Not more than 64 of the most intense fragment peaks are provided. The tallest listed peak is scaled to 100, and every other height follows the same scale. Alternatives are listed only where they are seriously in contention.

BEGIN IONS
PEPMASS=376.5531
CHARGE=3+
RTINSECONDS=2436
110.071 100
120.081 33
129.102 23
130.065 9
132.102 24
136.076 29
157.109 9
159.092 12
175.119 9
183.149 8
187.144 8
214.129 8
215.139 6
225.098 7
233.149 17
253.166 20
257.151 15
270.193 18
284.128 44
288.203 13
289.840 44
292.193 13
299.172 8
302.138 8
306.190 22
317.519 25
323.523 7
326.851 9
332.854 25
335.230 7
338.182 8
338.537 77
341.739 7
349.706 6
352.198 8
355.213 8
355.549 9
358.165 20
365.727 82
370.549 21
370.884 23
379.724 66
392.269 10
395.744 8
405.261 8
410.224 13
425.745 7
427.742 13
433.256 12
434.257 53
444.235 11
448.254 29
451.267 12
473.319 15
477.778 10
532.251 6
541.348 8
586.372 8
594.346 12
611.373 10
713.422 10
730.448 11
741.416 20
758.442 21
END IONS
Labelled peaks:
  132.10 y1 +L
  233.15 y2 +T
  157.11 b2^2+ +RR
  214.13 b3^2+ +N
  611.37 b5 +LA
  306.19 b5^2+
  758.44 b6 +F
  379.72 b6^2+
  448.25 b7^2+ +H
  215.14 y2-H2O
  352.20 y3-H2O
  410.22 b3-NH3
  594.35 b5-NH3
  741.42 b6-NH3
  730.45 a6
  370.55 precursor-H2O^3+
  299.17 int NLA
  110.07 immonium H
  120.08 immonium F
  370.88 precursor-H2O^3+ 13C
Potential peptides:
1. RRNLAFHTL - 99%
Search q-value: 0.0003
Source protein: Armadillo-like helical domain-containing protein 3 (ARMH3, Q5T2E6)
Precursor neutral mass: 1126.637 Da
Order not shown by the fragments: L4-A5

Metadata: Taxon: Homo sapiens. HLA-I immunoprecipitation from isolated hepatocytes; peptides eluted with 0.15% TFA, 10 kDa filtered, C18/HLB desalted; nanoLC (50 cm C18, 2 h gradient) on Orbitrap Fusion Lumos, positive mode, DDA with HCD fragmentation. Sample details: extract: HLA-I bound peptides (immunoprecipitation). The experiment did not involve protease digestion of the sample. Instrument: Orbitrap Fusion Lumos; fragmentation: HCD.